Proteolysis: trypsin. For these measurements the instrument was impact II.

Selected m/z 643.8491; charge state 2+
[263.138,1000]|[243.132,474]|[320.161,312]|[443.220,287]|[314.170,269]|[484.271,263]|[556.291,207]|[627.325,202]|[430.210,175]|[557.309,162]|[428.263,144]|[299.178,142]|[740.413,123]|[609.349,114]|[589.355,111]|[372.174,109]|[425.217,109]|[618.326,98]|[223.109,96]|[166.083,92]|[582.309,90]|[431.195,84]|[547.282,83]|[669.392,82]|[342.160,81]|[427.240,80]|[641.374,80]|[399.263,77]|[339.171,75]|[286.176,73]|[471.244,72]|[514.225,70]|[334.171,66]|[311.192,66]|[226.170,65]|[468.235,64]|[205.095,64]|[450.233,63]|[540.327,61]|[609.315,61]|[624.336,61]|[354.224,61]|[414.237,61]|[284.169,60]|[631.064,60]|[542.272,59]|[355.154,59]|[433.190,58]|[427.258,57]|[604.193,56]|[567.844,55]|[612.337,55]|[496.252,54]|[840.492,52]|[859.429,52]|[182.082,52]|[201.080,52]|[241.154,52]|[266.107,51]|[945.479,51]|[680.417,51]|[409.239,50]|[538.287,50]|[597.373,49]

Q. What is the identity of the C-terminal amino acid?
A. Phenylalanine (F).

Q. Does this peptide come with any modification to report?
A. Nope.

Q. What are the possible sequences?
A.
  IEIEAIAVQGPF | 99%

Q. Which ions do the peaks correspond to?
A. 263.14 -> y2, 243.13 -> b2, 320.16 -> y3, 314.17 -> int(IEA), 556.29 -> b5, 740.41 -> b7, 372.17 -> int(EIE), 618.33 -> y6, 166.08 -> y1, 431.20 -> y4-17, 547.28 -> y5, 669.39 -> b6, 538.29 -> b5-18

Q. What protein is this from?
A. 2-iminobutanoate/2-iminopropanoate deaminase (Rida, P52759), residues 121 to 132.

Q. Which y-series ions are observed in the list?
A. y1, y2, y3, y5 and y6.

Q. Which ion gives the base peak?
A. The m/z 263.138 peak is y2, meaning the last 2 residues (PF), charge 1+.

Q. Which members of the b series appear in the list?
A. b2, b5, b6 and b7.